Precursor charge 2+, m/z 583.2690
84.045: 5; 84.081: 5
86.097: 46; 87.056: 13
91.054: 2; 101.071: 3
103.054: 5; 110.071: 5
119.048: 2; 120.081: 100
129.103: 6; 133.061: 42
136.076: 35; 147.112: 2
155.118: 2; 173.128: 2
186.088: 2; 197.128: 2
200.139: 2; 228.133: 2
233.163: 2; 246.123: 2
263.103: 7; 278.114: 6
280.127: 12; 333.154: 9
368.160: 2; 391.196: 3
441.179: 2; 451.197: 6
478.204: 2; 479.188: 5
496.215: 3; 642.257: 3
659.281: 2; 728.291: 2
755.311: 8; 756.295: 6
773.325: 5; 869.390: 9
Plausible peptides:
  QGFYYNLFN (confident, 99%)
Modifications: none | Formula: C57H72N12O15 | Precursor error: -0.5 ppm | Matched intensity: 88% | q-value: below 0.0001 | From protein: Peptide cleavage/export ABC transporter (IGS65_006450, A0AAX1K0V4) | Residues: 752-760
Interpreted peaks: imm F = 120.081 | imm L/I = 86.097 | y1 = 133.061 | imm Y = 136.076 | imm N = 87.056 | y2 = 280.127 | b7-NH3 = 869.390 | b3 = 333.154 | b6-H2O = 755.311 | y2-NH3 = 263.103 | internal YN = 278.114 | b6-NH3 = 756.295 | b4-NH3 = 479.188 | imm Q-NH3 = 84.045 | b6 = 773.325 | b4 = 496.215 | a1 = 101.071 | b5-NH3 = 642.257 | internal YNL = 391.196 | internal GFY = 368.160 | internal YYN = 441.179 | b2 = 186.088 | internal NL-CO = 200.139 | b5 = 659.281 | b4-H2O = 478.204 | internal NL = 228.133

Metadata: Source species: Streptococcus mutans serotype C. Sample conditions: material: cytoplasmic membrane; medium: Terleckyj defined medium; genotype: srtA deletion. The peptides come from proteins digested with trypsin. The spectra were recorded on Q Exactive HF.